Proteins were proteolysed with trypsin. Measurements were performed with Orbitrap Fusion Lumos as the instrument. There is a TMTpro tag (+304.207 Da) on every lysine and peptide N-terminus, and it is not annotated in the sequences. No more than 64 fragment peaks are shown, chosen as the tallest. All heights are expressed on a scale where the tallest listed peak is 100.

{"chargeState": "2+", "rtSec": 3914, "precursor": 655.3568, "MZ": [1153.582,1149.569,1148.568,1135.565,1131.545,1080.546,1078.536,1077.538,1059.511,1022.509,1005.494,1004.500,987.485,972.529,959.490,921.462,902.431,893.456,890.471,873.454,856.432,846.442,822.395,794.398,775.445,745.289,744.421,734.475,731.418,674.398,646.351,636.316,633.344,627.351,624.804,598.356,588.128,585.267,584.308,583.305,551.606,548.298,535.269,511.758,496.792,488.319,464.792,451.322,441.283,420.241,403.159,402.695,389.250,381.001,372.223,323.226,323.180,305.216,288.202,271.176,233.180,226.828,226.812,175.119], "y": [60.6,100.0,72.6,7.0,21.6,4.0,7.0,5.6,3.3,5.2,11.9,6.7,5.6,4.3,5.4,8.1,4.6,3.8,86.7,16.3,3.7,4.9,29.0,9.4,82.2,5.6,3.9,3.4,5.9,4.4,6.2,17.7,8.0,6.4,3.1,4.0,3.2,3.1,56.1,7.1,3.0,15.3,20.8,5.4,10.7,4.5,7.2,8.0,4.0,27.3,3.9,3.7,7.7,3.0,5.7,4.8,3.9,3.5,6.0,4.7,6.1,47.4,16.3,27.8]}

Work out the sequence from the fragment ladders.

The precursor sits at m/z 655.3568 with charge 2+, so the neutral mass is 1308.699 Da.

y ions in order from the C-terminus, measured from water plus a proton (19.018):
y1 175.119: +156.101 = R
y2 288.202: +113.083 = L/I
y3 389.250: +101.048 = T
y4 488.319: +99.069 = V
y5 674.398: +186.079 = W
y6 775.445: +101.047 = T
y7 890.471: +115.026 = D
Spacing between the final y ion and MH+: 419.24 = D with the terminal +304.21

Series: b; read from: N-terminus; start: a proton (1.007):
b1 420.241: +419.234 = D with the terminal +304.21
b2 535.269: +115.028 = D
b3 636.316: +101.047 = T
b4 822.395: +186.079 = W
b5 921.462: +99.067 = V
b6 1022.509: +101.047 = T
Mass difference, last b ion to MH+ minus H2O: 269.19 = maybe L/I + R; order not shown

Matched to DDTWVTLR, 1308.700 Da calc. The masses do not tell L from I, so that choice is not read from the ladders.

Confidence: almost certain, 99%
Assigned peaks: {"y1": 175.119, "y2": 288.202, "y3": 389.250, "y4": 488.319, "y5": 674.398, "y6": 775.445, "y7": 890.471, "b1": 420.241, "b2": 535.269, "b3": 636.316, "b4": 822.395, "b5": 921.462, "b6": 1022.509, "y2-NH3": 271.176, "y3-NH3": 372.223, "b6-H2O": 1004.500, "a4": 794.398, "prec-H2O++": 646.351, "DTW internal": 403.159, "cleaved tag": 305.216}